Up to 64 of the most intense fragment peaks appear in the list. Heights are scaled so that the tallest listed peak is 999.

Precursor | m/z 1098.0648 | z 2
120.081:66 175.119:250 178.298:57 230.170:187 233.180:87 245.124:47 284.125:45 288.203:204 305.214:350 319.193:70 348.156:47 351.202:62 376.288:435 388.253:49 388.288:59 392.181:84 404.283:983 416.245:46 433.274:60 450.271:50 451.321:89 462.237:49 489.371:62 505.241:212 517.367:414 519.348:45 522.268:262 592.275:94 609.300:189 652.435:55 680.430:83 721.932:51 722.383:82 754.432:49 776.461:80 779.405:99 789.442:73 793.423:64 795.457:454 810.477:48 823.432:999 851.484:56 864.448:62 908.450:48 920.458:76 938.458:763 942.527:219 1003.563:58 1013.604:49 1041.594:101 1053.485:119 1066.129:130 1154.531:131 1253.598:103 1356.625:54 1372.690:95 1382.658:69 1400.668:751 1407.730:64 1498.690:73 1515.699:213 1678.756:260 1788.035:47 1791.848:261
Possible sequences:
1. (tmtpro)-VLYDFVTDDTISPYSR | 0.99
Calculated monoisotopic mass: 2194.1119 Da
Mass error: +1.5 ppm
Backbone bonds with an ion: 13 of 15
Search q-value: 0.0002
From protein: Sphingolipid delta(4)-desaturase DES1 (Degs1, O09005)
Order taken from the database: P13-S15
Peak annotations: {"120.081": "F immonium", "175.119": "y1", "245.124": "y2-NH3", "305.214": "intact tag", "348.156": "internal SPY", "376.288": "a1", "392.181": "internal LYD", "404.283": "b1", "489.371": "a2", "505.241": "y4-NH3", "517.367": "b2", "522.268": "y4", "592.275": "y5-NH3", "609.300": "y5", "652.435": "a3", "680.430": "b3", "722.383": "y6", "795.457": "b4", "823.432": "y7", "938.458": "y8", "942.527": "b5", "1013.604": "a6", "1041.594": "b6", "1053.485": "y9", "1154.531": "y10", "1253.598": "y11", "1372.690": "b9", "1382.658": "y12-H2O", "1400.668": "y12", "1515.699": "y13", "1678.756": "y14", "1791.848": "y15"}

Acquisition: Organism(s): Mus musculus. The sample was digested using trypsin. Spectra were acquired on Orbitrap Fusion Lumos.